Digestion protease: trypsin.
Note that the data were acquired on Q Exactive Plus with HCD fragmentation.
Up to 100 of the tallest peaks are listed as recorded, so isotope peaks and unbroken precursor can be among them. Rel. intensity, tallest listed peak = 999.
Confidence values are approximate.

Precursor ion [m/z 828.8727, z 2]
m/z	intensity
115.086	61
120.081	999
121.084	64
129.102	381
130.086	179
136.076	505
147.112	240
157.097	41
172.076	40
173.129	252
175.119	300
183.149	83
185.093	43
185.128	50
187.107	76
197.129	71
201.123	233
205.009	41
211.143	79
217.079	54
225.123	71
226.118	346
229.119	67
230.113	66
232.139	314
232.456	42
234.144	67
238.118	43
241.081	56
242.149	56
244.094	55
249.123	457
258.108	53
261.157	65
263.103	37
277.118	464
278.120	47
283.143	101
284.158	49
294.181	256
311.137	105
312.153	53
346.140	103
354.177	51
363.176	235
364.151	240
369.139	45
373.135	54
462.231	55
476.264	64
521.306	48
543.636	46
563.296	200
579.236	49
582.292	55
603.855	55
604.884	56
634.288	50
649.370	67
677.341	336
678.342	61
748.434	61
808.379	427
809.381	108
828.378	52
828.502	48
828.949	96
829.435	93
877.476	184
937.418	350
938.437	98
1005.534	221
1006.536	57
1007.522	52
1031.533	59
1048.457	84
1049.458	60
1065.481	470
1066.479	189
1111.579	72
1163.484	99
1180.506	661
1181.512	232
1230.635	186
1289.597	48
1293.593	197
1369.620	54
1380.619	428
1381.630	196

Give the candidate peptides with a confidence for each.
1) FESLDQEMNSLMGR: 99%

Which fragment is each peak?
175.119 y1, 232.139 y2, 363.176 y3, 476.264 y4, 563.296 y5, 677.341 y6, 808.379 y7, 937.418 y8, 1065.481 y9, 1180.506 y10, 1293.593 y11, 1380.619 y12, 277.118 b2, 364.151 b3, 1048.457 y9-17, 346.140 b3-18, 249.123 a2, 173.129 internal-SL-28, 201.123 internal-SL, 217.079 internal-ES, 229.119 internal-LD, 230.113 internal-QE-28, 244.094 internal-DQ, 258.108 internal-QE, 373.135 internal-DQE, 120.081 immonium F, 121.084 immonium F+i, 278.120 b2+i, 678.342 y6+i, 809.381 y7+i, 1049.458 y9-17+i, 1066.479 y9+i, 1181.512 y10+i, 1381.630 y12+i

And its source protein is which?
Spectrin beta chain (Sptbn4, Q8VIE5), residues 919 to 932.

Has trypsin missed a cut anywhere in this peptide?
None.

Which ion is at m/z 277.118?
m/z 277.118, ion b2, the first 2 residues (FE), charge 1+.

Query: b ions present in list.
b2 and b3.